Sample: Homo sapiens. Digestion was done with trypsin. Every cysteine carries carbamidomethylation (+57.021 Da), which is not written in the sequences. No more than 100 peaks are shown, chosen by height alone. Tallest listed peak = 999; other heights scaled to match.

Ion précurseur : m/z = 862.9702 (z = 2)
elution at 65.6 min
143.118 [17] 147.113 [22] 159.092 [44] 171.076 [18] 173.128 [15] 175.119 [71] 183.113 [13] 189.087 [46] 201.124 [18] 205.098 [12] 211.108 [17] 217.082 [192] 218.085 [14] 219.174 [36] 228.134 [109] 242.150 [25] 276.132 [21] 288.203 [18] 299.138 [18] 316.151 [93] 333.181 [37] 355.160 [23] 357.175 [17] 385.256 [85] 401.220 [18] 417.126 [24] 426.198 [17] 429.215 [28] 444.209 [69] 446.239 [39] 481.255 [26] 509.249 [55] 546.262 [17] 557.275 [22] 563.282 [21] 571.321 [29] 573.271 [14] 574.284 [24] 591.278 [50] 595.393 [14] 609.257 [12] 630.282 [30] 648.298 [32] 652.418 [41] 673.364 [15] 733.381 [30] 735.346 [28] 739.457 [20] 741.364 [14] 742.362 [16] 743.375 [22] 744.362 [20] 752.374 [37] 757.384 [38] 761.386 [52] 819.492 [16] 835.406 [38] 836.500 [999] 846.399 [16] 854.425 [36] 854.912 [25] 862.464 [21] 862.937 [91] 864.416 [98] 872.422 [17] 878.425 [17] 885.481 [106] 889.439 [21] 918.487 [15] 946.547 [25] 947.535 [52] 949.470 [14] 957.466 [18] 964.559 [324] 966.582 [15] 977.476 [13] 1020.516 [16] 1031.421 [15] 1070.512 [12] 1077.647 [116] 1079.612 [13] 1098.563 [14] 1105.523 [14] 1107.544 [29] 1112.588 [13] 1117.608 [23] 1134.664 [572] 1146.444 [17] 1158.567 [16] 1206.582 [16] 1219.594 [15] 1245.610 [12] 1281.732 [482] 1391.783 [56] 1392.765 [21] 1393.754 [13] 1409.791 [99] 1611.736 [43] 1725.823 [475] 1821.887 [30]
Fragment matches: [(836.500, "y8"), (1134.664, "y11"), (1281.732, "y12"), (964.559, "y9"), (217.082, "b2"), (1077.647, "y10"), (228.134, "VQ internal"), (1409.791, "y13"), (316.151, "b3"), (385.256, "y3"), (175.119, "y1"), (444.209, "b4"), (1391.783, "y13-H2O"), (947.535, "y9-NH3"), (761.386, "b7"), (591.278, "b5"), (189.087, "a2"), (652.418, "y6"), (446.239, "QFGL internal"), (648.298, "b6"), (630.282, "b6-H2O"), (946.547, "y9-H2O"), (242.150, "LQ internal"), (743.375, "b7-H2O"), (889.439, "b8"), (563.282, "a5"), (1392.765, "y13-NH3"), (744.362, "b7-NH3"), (288.203, "y2"), (426.198, "b4-H2O"), (872.422, "b8-NH3"), (357.175, "EVQ internal"), (573.271, "b5-H2O"), (218.085, "b2 M+1"), (595.393, "y5"), (205.098, "FG internal")]
Top hit: SEVQFGLQPSGPLPLR
P(correct): 0.99
PTMs: none | Share of listed intensity explained: 65% | Backbone bonds with an ion: 12 of 15 | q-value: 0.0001 | Species: Homo sapiens